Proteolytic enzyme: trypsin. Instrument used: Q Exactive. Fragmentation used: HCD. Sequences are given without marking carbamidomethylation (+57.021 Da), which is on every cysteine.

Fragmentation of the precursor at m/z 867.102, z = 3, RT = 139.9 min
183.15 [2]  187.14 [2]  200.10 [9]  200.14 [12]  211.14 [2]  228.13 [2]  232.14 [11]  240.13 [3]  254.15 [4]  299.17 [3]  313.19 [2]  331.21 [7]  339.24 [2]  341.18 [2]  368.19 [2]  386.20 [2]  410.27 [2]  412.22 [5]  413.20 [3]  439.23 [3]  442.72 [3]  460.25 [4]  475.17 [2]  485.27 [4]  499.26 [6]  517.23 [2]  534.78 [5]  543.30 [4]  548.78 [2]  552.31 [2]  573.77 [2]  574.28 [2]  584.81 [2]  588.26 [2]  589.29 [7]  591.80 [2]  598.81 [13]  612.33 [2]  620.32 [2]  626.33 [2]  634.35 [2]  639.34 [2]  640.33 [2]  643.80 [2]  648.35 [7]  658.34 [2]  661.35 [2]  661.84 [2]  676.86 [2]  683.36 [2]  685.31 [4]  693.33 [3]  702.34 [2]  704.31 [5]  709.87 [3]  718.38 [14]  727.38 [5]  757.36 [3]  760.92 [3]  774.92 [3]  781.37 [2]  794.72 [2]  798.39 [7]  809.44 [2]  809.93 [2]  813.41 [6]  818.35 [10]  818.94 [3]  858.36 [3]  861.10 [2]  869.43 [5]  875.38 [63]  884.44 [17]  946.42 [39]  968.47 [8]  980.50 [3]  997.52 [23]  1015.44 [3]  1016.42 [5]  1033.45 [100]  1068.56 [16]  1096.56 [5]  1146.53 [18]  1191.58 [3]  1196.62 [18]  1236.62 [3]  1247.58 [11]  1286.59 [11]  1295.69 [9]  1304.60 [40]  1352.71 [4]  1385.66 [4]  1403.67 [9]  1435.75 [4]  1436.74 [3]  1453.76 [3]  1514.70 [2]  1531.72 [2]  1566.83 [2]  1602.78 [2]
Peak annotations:
y2 232.14
y3 331.21
y4 460.25
y5 589.29
y6 704.31
y8 875.38
y9 946.42
y10 1033.45
y10²⁺ 517.23
y11 1146.53
y11²⁺ 573.77
y12 1247.58
y13 1304.60
y14 1403.67
y14²⁺ 702.34
y15 1531.72
b2 200.14
b4 410.27
b6 612.33
b8 813.41
b9 884.44
b9²⁺ 442.72
b10 997.52
b10²⁺ 499.26
b11 1068.56
b11²⁺ 534.78
b12 1196.62
b12²⁺ 598.81
b13 1295.69
b13²⁺ 648.35
b14 1352.71
b14²⁺ 676.86
b15 1453.76
b15²⁺ 727.38
b16 1566.83
y8-NH3 858.36
y10-H2O 1015.44
y10-NH3 1016.42
y13-H2O 1286.59
y13-H2O²⁺ 643.80
y14-H2O 1385.66
y14-H2O²⁺ 693.33
y15-NH3 1514.70
y15-H2O²⁺ 757.36
y24-H2O²⁺ 1191.58
b7-H2O²⁺ 341.18
b10-NH3 980.50
b13-H2O²⁺ 639.34
b15-H2O 1435.75
b15-NH3 1436.74
b15-H2O²⁺ 718.38
b16-H2O²⁺ 774.92
prec-H2O³⁺ 861.10
int. PI-CO 183.15
int. AQ 200.10
int. PI 211.14
int. QV 228.13
int. NAI 299.17
int. IAQ 313.19
int. KPI 339.24
int. SNAI 386.20
int. PISD 413.20
Putative peptide: AKPISDSNAIAQVGTISAGNDEEVGR
Confidence in the match: 99%
Chemical formula: C107H179N33O42
Neutral mass: 2598.284 Da
Cleavage: one end was not made by the enzyme